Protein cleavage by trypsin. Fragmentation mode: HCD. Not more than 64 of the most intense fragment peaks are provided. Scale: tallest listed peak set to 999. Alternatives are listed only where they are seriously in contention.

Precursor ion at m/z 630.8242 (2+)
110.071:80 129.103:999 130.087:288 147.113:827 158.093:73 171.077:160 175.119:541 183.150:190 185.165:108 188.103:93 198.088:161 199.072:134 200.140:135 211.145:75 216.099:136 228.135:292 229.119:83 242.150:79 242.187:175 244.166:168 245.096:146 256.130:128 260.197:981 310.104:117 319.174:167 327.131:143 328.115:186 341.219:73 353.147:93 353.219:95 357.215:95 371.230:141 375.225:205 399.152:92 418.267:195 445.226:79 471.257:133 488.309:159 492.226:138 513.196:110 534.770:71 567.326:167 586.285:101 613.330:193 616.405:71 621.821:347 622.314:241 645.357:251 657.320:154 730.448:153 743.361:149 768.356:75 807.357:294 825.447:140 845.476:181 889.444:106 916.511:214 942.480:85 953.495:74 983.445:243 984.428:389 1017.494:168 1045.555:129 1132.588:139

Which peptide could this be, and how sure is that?
- QSEAN[+0.9840]NKLDIK [0.95]

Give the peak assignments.
129.103: y1-H2O
260.197: y2
147.113: y1
984.428: b9-NH3
621.821: prec-H2O++
130.087: y1-NH3
983.445: b9-H2O
622.314: prec-NH3++
916.511: y8
375.225: y3
328.115: b3-NH3
845.476: y7
242.187: y2-H2O
198.088: b2-H2O
488.309: y4
730.448: y6
327.131: b3-H2O
1132.588: y10
492.226: b9-H2O++
216.099: b2
199.072: b2-NH3
471.257: internal N[+0.9840]NKL
1045.555: y9
513.196: b5-H2O
357.215: y3-H2O
188.103: a2
399.152: b4-NH3
229.119: internal LD
616.405: y5

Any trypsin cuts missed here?
The number of missed sites is 1: after K7.